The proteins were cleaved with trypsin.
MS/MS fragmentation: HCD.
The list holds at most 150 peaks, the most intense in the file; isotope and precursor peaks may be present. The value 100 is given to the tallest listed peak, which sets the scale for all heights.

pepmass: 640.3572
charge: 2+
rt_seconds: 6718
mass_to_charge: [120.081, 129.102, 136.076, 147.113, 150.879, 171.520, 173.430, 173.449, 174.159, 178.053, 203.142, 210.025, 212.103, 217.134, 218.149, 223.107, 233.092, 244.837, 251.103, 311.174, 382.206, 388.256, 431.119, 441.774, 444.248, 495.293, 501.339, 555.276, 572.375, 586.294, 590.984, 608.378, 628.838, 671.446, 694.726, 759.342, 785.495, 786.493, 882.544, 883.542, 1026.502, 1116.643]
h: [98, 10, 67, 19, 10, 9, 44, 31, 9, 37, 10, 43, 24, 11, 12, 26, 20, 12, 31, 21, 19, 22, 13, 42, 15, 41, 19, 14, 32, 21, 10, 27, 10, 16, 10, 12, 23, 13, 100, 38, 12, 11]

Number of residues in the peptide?
11 residues long.

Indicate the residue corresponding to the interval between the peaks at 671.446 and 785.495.
Here the gap is 114.049, a match for asparagine (N) with its residue mass of 114.043.

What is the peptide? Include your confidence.
YSFPNVALIQK [confident]

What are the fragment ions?
ion	m/z
y8	882.544
immonium F	120.081
immonium Y	136.076
y8++	441.774
int. PNVAL	495.293
y8 isotope	883.542
y5	572.375
b2	251.103
int. PNVALI	608.378
a2	223.107
int. PN	212.103
y7	785.495
y3	388.256
int. PNV	311.174
b2-H2O	233.092
y1	147.113
y4	501.339
int. PNVA	382.206
y6	671.446
y7 isotope	786.493
y10	1116.643
y1-H2O	129.102

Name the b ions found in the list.
b2.

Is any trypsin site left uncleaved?
It has none.